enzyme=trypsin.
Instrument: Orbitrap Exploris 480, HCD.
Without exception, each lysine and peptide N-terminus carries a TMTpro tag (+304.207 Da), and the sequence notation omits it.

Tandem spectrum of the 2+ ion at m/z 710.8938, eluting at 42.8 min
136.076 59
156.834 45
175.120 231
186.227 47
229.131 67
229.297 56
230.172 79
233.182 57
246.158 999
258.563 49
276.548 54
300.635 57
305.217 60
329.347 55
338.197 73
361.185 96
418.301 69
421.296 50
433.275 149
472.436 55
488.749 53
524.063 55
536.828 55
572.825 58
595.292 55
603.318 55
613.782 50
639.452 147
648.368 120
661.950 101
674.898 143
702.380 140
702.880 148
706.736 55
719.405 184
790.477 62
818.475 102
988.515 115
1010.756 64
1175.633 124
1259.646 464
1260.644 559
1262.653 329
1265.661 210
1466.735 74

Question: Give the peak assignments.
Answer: y1 175.120; y2 246.158; y3 361.185; y5 603.318; y6 702.380; y9 988.515; b1 433.275; b3 648.368; b4 719.405; b5 818.475; b8 1175.633; y2-NH3 229.131; a5 790.477; cleaved tag 305.217

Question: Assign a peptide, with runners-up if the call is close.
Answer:
  QSQAVIEDAR (confidence 99%)

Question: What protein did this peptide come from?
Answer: Ras GTPase-activating-like protein IQGAP2 (Iqgap2, Q3UQ44), residues 1355 to 1364.

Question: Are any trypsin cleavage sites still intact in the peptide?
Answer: No missed sites.